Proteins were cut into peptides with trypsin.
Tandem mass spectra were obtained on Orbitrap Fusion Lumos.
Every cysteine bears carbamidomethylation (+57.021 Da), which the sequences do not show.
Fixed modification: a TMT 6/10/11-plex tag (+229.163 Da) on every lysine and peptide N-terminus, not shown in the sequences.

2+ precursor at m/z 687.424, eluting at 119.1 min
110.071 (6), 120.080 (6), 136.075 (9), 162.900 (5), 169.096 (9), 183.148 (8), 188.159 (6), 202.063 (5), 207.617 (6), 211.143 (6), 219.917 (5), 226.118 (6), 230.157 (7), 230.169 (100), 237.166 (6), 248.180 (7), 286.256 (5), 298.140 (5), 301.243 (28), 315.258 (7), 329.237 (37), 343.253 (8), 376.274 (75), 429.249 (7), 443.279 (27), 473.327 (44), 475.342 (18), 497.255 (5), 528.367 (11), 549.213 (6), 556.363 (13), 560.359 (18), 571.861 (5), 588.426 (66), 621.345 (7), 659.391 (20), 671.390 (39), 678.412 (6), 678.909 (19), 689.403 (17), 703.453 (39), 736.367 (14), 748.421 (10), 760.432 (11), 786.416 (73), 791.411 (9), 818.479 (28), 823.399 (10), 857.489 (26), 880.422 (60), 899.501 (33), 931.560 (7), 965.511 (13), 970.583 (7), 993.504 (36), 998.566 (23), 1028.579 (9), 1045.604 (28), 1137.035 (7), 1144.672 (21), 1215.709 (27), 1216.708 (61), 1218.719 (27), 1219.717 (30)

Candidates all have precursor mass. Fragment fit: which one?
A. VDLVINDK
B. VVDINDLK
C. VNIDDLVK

The answer is C. Counting the matched b and y ions gives 4 for A, 4 for B and 14 for C.

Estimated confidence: 0.99
Fragment ions: {"y1": 376.274, "y2": 475.342, "y3": 588.426, "y4": 703.453, "y5": 818.479, "y6": 931.560, "y7": 1045.604, "b1": 329.237, "b2": 443.279, "b3": 556.363, "b4": 671.390, "b5": 786.416, "b6": 899.501, "b7": 998.566, "y7-NH3": 1028.579, "a1": 301.243, "a3": 528.367, "p-H2O++": 678.412, "p-NH3++": 678.909, "intact tag": 230.169}